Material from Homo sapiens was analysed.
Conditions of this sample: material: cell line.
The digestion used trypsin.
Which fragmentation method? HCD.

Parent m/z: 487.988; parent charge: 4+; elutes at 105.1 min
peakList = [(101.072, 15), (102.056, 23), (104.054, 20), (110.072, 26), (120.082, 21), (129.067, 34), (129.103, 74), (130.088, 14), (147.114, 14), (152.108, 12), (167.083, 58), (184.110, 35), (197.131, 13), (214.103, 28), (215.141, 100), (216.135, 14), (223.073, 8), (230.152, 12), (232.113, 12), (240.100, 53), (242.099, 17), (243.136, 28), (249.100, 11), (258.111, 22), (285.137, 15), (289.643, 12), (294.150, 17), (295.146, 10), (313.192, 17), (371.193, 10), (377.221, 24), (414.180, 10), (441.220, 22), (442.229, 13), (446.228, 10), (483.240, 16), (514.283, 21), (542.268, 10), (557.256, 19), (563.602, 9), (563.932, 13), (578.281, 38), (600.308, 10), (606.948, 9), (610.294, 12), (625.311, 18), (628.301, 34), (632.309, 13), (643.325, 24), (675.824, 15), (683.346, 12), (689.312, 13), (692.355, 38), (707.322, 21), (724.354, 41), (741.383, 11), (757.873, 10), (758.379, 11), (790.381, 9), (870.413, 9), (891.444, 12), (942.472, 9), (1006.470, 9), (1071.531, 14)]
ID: LEQMPSKEDAIEHFM[Oxidation]K
Conf.: secure, 99%
Modified residues: oxidation on M15
Elemental formula: C84H133N21O28S2
Taxon: Homo sapiens
Residues whose order the peaks leave open: L1-E2, K7-E8, A10-I11
Annotation: 101.072 [immonium Q], 102.056 [immonium E], 104.054 [immonium M], 110.072 [immonium H], 120.082 [immonium F], 129.103 [y1-H2O], 130.088 [y1-NH3], 147.114 [y1], 215.141 [a2], 230.152 [y2-CH4SO], 243.136 [b2], 289.643 [y4++], 294.150 [y2], 313.192 [int. PSK], 371.193 [b3], 377.221 [y3-CH4SO], 414.180 [int. EHF], 441.220 [y3], 442.229 [int. PSKE], 446.228 [y7++], 483.240 [y12+++], 514.283 [y4-CH4SO], 557.256 [int. PSKED], 578.281 [y4], 600.308 [y10-CH4SO++], 628.301 [int. PSKEDA], 632.309 [y10++], 643.325 [y5-CH4SO], 675.824 [y11++], 689.312 [y5-H2O], 692.355 [y12-CH4SO++], 707.322 [y5], 724.354 [y12++], 891.444 [y7], 942.472 [y8-CH4SO], 1006.470 [y8]